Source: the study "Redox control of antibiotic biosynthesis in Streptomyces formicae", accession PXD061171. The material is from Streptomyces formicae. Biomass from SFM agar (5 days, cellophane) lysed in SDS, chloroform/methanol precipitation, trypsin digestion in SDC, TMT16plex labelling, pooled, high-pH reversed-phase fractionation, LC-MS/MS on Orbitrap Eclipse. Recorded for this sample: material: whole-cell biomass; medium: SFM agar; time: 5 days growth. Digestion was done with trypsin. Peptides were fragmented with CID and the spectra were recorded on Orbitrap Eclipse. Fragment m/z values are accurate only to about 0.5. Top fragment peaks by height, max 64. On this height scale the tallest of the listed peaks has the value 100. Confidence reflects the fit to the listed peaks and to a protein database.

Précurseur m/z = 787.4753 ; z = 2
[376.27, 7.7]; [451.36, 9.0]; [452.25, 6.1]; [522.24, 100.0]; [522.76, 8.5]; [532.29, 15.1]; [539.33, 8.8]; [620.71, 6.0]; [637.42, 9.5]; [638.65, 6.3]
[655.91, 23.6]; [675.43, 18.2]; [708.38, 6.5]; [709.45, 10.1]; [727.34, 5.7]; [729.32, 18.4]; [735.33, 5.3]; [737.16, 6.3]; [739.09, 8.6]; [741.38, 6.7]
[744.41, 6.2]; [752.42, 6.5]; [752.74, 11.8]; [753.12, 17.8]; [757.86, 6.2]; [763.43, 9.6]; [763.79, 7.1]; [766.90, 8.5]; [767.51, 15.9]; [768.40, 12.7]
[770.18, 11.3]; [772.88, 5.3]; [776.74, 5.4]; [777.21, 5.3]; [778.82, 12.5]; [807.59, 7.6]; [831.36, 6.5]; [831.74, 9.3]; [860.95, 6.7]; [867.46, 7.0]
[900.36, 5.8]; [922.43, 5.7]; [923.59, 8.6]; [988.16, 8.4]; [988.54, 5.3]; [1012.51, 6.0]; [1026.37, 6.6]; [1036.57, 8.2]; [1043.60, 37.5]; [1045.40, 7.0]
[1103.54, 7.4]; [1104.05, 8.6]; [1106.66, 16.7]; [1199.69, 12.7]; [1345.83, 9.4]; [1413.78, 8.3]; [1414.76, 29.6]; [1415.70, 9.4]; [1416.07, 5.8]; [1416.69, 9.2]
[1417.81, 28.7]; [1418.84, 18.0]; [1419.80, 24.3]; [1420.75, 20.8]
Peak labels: 767.51 = b4, 532.29 = y2-H2O, 637.42 = y3, 451.36 = y1, 539.33 = b2, 376.27 = b1, 807.59 = y5, 708.38 = y4, 922.43 = y6
Best match: [TMTpro]-AYLDVASVK[TMTpro] [highly likely, 90%]
Modified residues: a TMTpro tag on the N-terminus and a TMTpro tag on K9; Formula: C60[13C]14H122N12[15N]4O20; Theoretical neutral mass: 1572.9372 Da; Mass error: -0.8 ppm; Cleavages seen: 7 of 8; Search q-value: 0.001; Species: Streptomyces formicae; Neutral mass: 1572.936 Da; Order not fixed by the main ion series: S7-V8